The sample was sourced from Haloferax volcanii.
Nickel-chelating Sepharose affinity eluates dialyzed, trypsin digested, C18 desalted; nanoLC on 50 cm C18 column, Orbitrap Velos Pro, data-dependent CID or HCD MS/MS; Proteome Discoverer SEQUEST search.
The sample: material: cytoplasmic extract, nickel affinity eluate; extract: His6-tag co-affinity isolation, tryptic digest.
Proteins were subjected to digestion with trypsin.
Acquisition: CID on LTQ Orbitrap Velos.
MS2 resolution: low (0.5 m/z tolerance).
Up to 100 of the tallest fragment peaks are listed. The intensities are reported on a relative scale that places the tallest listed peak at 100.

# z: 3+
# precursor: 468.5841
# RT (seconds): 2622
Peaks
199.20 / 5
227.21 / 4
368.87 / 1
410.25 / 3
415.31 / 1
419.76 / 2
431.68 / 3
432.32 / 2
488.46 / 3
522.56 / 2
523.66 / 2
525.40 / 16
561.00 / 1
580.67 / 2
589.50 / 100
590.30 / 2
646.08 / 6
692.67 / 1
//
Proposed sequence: ILGAPTDYGANRR (90%)
Modified residues: none
Chemical formula: C60H98N20O19
Intensity explained: 84%
Protein: Arginase (rocF, D4GZ04)
Protein positions: 7-19
Taxon: Haloferax volcanii
Observed mass: 1402.730 Da
Residues the ladder does not order: G3-A4, P5-R13
Fragment matches: 199.20 [a2] | 227.21 [b2] | 525.40 [y9++] | 589.50 [y11++] | 646.08 [y12++]